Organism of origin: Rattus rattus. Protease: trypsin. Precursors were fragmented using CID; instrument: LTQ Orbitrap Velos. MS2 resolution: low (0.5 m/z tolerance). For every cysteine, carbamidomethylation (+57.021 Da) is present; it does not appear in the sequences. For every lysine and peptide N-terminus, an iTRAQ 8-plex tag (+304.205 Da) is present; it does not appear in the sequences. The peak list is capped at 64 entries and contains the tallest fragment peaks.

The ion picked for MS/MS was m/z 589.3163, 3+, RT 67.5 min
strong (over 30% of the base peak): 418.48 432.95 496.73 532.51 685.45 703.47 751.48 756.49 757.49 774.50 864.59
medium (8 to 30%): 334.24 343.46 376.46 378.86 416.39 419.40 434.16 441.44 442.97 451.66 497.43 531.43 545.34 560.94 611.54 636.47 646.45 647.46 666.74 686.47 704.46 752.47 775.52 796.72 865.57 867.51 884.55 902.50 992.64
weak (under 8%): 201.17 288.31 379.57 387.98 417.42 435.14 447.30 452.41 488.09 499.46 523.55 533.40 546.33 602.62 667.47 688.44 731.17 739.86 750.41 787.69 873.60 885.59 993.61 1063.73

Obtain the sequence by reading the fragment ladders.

Precursor: m/z 589.3163; charge: 3+; neutral mass: 1764.927 Da.

y series, read from the C-terminus, starting from water plus a proton (19.018):
y2 288.31: +269.29 = a gap that could be L/I + R
y3 416.39: +128.08 = Q
y4 545.34: +128.95 = E
y5 646.45: +101.11 = T
y6 703.47: +57.02 = G
y7 774.50: +71.03 = A
y8 902.50: +128.00 = Q
Last y -> MH+ (whole peptide): 863.43 = an open gap

b fragments, read from the N-terminus, starting with one proton (1.007):
b1 418.48: +417.47 = L/I with the terminal +304.21
b(n) 636.47: +217.99 = a gap that could be A + F, or A + M(+15.99), or M + S
b(n) 751.48: +115.01 = D
b(n) 864.59: +113.11 = L/I
b(n) 992.64: +128.05 = Q
b(n) 1063.73: +71.09 = A

From these steps alone: L{217.99}DLQAGTEQ{269.29}. L is written for L/I.

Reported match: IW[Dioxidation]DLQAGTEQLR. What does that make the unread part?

- W[Dioxidation]: calculated 218.069, observed 217.99
- LR: calculated 269.185, observed 269.29
Total: 1764.931 Da calculated, 1764.927 Da from the precursor.

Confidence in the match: high
Ions assigned:
y2	288.31
y6-18^2	343.46
b3^2	376.46
y7-18^2	378.86
y7^2	387.98
y3	416.39
b1	418.48
b1 isotope	419.40
b4^2	432.95
y8-18^2	442.97
y9-18^2	499.46
b6-18^2	523.55
b6^2	532.51
y4	545.34
y4 isotope	546.33
b7^2	560.94
b8^2	611.54
b2	636.47
y5	646.45
y5 isotope	647.46
y6	703.47
y6 isotope	704.46
b3	751.48
b3 isotope	752.47
y7	774.50
y7 isotope	775.52
b11-18^2	787.69
b11^2	796.72
b4	864.59
b4 isotope	865.57
y8-18	884.55
y8-18 isotope	885.59
y8	902.50
b5	992.64
b5 isotope	993.61
b6	1063.73